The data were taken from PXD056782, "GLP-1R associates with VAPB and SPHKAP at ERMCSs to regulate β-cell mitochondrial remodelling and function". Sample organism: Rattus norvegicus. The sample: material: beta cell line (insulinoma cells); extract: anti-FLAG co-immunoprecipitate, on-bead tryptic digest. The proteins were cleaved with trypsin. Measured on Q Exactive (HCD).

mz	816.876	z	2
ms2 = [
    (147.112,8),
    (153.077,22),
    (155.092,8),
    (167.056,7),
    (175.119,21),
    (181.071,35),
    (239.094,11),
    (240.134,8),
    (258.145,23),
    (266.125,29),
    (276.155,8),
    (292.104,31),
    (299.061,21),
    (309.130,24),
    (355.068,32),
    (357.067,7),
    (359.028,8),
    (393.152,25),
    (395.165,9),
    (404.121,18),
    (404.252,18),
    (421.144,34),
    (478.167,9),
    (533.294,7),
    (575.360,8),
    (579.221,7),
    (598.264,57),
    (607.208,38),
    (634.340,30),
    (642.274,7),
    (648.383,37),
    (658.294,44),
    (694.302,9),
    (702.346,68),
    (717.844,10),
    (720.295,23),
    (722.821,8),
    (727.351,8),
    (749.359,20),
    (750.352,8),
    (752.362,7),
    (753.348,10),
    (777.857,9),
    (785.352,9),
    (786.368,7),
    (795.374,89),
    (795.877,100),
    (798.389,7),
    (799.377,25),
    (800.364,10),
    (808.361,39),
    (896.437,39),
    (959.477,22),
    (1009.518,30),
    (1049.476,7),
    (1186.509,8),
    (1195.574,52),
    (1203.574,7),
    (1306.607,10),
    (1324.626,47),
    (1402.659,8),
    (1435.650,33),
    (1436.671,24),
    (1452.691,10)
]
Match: [Carbamyl]-HQEGEIFDTEKEK, probability 90%
Explained intensity: 43%
Backbone bonds with an ion: 11 of 12
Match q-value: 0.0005
Precursor neutral mass: 1631.737 Da
Residues whose order the peaks leave open: G4-E5
Ion assignments:
  1195.57 y10
  1324.63 y11
  808.36 p-17^2+
  896.44 y7
  607.21 b5-17
  181.07 b1
  421.14 b3-17
  1435.65 y12-17
  292.10 b2-17
  634.34 y5
  1009.52 y8
  309.13 b2
  720.30 b6-17
  258.15 y2-18
  153.08 a1
  749.36 y6
  404.25 y3
  717.84 y12-18^2+
  1452.69 y12
  1306.61 y11-18
  478.17 b4-17
  276.16 y2
  147.11 y1
  533.29 y4